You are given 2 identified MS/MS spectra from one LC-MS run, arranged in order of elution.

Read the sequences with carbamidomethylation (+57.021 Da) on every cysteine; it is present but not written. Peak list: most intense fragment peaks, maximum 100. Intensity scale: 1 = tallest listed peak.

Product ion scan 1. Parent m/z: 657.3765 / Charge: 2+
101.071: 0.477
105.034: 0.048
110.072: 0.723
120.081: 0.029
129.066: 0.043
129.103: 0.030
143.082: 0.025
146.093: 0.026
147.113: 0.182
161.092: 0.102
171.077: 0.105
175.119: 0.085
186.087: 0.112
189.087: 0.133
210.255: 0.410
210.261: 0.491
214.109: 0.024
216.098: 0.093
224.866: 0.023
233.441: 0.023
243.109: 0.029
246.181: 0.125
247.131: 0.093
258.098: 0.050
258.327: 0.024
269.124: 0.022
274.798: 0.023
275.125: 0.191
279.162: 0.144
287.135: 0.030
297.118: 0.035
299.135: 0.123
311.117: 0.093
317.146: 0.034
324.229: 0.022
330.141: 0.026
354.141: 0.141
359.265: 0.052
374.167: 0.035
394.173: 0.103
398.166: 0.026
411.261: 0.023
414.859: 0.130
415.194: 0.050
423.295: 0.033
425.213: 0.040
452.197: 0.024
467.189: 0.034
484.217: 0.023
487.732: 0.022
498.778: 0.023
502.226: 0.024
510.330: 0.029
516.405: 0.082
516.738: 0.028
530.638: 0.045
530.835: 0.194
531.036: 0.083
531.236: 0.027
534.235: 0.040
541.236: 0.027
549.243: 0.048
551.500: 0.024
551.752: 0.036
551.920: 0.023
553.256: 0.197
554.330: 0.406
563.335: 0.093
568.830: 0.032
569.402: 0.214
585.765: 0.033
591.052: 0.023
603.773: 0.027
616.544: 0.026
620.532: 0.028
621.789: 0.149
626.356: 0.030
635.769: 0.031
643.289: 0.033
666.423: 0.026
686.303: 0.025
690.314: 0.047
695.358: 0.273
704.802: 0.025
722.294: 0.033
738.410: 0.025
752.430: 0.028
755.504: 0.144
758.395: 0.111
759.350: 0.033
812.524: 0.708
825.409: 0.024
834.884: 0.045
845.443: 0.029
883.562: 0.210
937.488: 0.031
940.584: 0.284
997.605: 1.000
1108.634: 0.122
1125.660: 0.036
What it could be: {"TSQGGAGVSPLLVK": "confident, 99%"}
Formula: C57H100N16O19
Precursor error: +2.6 ppm
Bond coverage: 10 of 13
Protein's organism: Homo sapiens
Ions assigned: imm Q at 101.071, int GA at 129.066, y1-H2O at 129.103, y1 at 147.113, a2 at 161.092, b2-H2O at 171.077, int QG at 186.087, b2 at 189.087, int SQ at 216.098, int QGG at 243.109, y2 at 246.181, b3-H2O at 299.135, b3 at 317.146, int PLL at 324.229, int SQGG at 330.141, y3 at 359.265, b4 at 374.167, int SPLL at 411.261, int PLLV at 423.295, b6-H2O at 484.217, b6 at 502.226, b7-H2O at 541.236, y12-H2O++ at 554.330, y12++ at 563.335, y5 at 569.402, y7 at 755.504, y8 at 812.524, y9 at 883.562, y10 at 940.584, y11 at 997.605, y12-NH3 at 1108.634, y12 at 1125.660

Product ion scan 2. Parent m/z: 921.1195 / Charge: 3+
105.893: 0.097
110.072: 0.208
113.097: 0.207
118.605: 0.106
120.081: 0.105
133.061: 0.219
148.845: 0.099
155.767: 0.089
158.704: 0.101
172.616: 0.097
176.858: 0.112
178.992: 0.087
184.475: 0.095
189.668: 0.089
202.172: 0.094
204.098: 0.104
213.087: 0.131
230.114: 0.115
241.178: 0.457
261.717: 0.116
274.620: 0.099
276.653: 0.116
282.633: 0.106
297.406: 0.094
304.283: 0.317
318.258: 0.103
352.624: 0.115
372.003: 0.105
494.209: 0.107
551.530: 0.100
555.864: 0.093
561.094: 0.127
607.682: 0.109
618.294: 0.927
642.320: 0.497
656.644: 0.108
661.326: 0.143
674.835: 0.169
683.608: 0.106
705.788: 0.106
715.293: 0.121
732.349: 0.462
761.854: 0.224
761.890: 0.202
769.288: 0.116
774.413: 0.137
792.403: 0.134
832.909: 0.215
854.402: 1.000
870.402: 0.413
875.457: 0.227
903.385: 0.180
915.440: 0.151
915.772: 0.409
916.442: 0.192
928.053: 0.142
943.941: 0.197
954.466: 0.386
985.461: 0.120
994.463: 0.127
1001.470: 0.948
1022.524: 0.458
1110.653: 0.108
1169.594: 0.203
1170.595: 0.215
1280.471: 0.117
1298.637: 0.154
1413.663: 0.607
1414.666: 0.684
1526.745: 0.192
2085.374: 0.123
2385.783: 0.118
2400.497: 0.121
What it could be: {"RENELPDFPHIDEFFTLNSTPSR": "confident, 99%"}
Formula: C123H181N33O40
Precursor error: +8.1 ppm
Bond coverage: 11 of 22
Protein's organism: Homo sapiens
Ions assigned: imm H at 110.072, imm F at 120.081, int PD at 213.087, b10++ at 618.294, b5 at 642.320, y6 at 661.326, b11++ at 674.835, b12++ at 732.349, y7 at 774.413, b7 at 854.402, b14++ at 870.402, y8 at 875.457, p-NH3+++ at 915.440, p-NH3+++ isotope at 915.772, b15++ at 943.941, y16++ at 954.466, b16-H2O++ at 985.461, b16++ at 994.463, b8 at 1001.470, y9 at 1022.524, y10 at 1169.594, y10 isotope at 1170.595, y11 at 1298.637, y12 at 1413.663, y12 isotope at 1414.666, y13 at 1526.745

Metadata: Organism: Homo sapiens. Protease: trypsin. Fragment ions were generated by HCD.